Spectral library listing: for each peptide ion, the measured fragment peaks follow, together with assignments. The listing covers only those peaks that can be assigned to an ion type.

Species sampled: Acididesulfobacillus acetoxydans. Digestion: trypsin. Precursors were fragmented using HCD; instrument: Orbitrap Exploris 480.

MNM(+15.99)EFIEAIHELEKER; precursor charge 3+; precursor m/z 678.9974
102.056, 32.55% <imm(E)>
104.053, 74.22% <imm(M)>
110.072, 100.00% <imm(H)>
120.081, 36.72% <imm(F)>
175.120, 65.07% <y1>
246.093, 27.29% <b2>
470.748, 32.16% <y7++>
627.334, 23.14% <y10++>
683.874, 45.72% <y11++>
757.408, 72.69% <y12++>
803.427, 37.11% <y6>
812.933, 20.57% <y13-H2O++>
821.939, 41.07% <y13++>
822.434, 53.79% <y13++ isotope>
895.458, 34.91% <y14++>
940.494, 42.86% <y7>
952.487, 25.15% <y15++>
1253.671, 19.68% <y10>
Est. probability: 99%